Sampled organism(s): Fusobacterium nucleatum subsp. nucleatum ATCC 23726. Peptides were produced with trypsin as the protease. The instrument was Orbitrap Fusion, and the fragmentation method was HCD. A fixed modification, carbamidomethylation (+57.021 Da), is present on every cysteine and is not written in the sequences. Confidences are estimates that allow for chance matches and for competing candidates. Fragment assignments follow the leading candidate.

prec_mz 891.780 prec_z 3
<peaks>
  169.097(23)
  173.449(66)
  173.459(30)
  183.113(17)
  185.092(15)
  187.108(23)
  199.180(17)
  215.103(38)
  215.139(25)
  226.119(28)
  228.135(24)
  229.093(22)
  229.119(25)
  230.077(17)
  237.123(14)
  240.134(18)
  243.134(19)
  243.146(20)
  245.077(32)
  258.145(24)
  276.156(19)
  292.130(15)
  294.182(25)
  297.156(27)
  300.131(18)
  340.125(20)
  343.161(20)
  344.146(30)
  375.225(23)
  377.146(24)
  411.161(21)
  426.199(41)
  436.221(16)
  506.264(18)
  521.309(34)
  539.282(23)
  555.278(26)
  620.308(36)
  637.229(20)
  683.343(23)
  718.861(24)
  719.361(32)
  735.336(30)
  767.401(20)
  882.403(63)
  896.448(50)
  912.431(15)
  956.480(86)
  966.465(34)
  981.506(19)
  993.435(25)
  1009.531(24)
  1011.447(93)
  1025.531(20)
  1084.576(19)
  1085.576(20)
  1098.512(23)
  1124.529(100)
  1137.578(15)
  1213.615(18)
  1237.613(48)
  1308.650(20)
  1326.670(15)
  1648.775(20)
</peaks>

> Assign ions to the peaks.
b2 (229.119); y2-H2O (258.145); y2 (276.156); int(PAQ) (297.156); int(NNA) (300.131); b3 (343.161); y3 (375.225); int(FDN) (377.146); int(PAQE) (426.199); y4 (506.264); int(PAQEI) (539.282); y5 (620.308); b12++ (683.343); b13++ (718.861); b13++ 13C (719.361); y6 (735.336); b7 (767.401); y7 (882.403); b8 (896.448); y8-H2O (993.435); b9 (1009.531); y8 (1011.447); y9 (1124.529); y10 (1237.613); y11 (1308.650)

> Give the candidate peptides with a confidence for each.
LDNKPAQEIQNNALIEFDNMVEK, 0.99